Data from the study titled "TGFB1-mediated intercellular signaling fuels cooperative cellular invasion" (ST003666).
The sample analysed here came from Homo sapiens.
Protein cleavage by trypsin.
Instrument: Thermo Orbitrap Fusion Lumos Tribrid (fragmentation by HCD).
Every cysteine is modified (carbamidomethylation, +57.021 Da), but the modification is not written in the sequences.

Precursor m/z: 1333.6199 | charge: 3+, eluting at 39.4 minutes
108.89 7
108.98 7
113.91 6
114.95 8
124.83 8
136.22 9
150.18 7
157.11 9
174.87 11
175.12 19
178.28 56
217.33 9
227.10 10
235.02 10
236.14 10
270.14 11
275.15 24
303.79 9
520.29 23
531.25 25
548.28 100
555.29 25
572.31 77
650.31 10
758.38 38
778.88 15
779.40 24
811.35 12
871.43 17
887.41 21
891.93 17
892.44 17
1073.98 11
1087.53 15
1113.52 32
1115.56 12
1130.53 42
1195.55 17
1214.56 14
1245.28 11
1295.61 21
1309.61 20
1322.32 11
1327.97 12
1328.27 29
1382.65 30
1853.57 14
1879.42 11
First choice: RYVEPPEMIGPMRPEQFSDEVEPATPEEGEPATQR, 0.90
Modified residues: none
Formula: C172H264N46O60S2
Calculated mass: 3997.8462 Da
Mass error: -2.1 ppm
Bond coverage: 13 of 34
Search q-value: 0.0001
Precursor neutral mass: 3997.838 Da
Residues whose order the peaks leave open: R1-E4, P5-E7, M8-I9, G10-R13, P14-E15, Q16-D19, E20-E22, P23-A24, P26-E27, G29-E30, P31-Q34
Peaks accounted for:
y1: 175.12
y5: 572.31
y7: 758.38
y8: 887.41
y10: 1113.52
y11: 1214.56
y13: 1382.65
b4: 548.28
b7: 871.43
b9: 1115.56
b13²⁺: 778.88
b15²⁺: 891.93
b19²⁺: 1130.53
y1-H2O: 157.11
y5-NH3: 555.29
b4-NH3: 531.25
a4: 520.29
prec-NH3³⁺: 1327.97
internal EP: 227.10
internal PAT: 270.14